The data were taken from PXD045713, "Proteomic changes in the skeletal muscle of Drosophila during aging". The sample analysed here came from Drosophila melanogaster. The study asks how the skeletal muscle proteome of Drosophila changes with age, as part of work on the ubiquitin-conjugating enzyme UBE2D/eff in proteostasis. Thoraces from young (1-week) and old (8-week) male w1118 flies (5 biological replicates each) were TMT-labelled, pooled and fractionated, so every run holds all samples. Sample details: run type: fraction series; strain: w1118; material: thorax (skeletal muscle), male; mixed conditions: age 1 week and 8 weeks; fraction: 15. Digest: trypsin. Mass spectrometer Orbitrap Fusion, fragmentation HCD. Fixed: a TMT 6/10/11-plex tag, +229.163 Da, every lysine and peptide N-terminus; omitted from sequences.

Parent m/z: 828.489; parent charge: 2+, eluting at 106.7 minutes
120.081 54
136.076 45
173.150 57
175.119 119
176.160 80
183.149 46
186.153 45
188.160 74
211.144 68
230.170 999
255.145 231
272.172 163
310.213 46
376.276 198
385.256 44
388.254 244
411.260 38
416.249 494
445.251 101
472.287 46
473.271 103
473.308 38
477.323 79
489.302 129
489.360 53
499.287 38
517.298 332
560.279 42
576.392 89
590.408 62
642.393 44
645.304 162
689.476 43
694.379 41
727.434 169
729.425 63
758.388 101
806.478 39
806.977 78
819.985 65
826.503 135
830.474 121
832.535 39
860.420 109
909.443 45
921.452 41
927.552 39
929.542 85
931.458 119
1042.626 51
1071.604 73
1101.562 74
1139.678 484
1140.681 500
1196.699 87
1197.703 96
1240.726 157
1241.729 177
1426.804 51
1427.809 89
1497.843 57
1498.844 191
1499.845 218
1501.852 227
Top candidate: WTPLVTSGISLPR
Match confidence: 0.99
Chemical formula: C74[13C]4H127N18[15N]O20 | Theoretical neutral mass: 1654.9609 Da | Bonds covered: 12 of 12 | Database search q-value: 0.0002 | Source protein: Megalin, isoform A (mgl, A8JTM7) | Location: 2349-2361
Matched peaks: 175.12: y1, 183.15: int(PL-CO), 211.14: int(PL), 230.17: tag ion, 255.15: y2-NH3, 272.17: y2, 310.21: int(PLV), 385.26: y3, 388.25: a1, 411.26: int(TPLV), 416.25: b1, 472.29: y4, 489.30: a2, 499.29: b2-H2O, 517.30: b2, 642.39: y6, 727.43: b4, 729.43: y7, 826.50: b5, 830.47: y8, 927.55: b6, 929.54: y9, 1042.63: y10, 1071.60: b8, 1139.68: y11, 1140.68: y11 isotope, 1240.73: y12, 1241.73: y12 isotope